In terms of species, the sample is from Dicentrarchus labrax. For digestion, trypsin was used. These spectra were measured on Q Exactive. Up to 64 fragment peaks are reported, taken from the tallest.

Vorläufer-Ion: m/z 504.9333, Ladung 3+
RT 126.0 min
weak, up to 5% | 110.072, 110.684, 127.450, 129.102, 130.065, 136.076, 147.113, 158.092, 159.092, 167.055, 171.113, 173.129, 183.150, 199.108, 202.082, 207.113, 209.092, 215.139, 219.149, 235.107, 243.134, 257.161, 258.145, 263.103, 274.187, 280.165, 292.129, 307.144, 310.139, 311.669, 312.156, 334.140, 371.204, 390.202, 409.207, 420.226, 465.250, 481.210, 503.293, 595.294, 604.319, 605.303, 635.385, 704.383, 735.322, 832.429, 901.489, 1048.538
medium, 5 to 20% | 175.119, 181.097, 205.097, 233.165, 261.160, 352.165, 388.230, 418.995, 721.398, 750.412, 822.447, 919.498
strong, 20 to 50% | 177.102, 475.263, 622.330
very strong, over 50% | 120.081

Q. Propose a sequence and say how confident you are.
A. GFFIEPTVFSNVR
Probability correct: 99%

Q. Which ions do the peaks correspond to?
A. imm(F) at 120.081; y1-NH3 at 158.092; internal PT-CO at 171.113; y1 at 175.119; a2 at 177.102; internal PT-H2O at 181.097; internal PT at 199.108; internal SN at 202.082; b2 at 205.097; internal FS-CO at 207.113; internal IE-CO at 215.139; internal FI-CO at 233.165; internal FS at 235.107; internal IE at 243.134; y2-NH3 at 257.161; internal FI at 261.160; y2 at 274.187; y5++ at 311.669; b3 at 352.165; y3-NH3 at 371.204; y3 at 388.230; internal FIE at 390.202; b4 at 465.250; y4 at 475.263; y5-H2O at 604.319; y5-NH3 at 605.303; y5 at 622.330; y6 at 721.398; y7 at 822.447; y8-H2O at 901.489; y8 at 919.498; y9 at 1048.538

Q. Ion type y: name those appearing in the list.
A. y1, y2, y3, y4, y5, y6, y7, y8 and y9.

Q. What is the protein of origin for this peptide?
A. Aldehyde dehydrogenase 1 family, member A2 (A0A8C4FAC6), residues 427 to 439 (other genes whose proteins hold it: 10).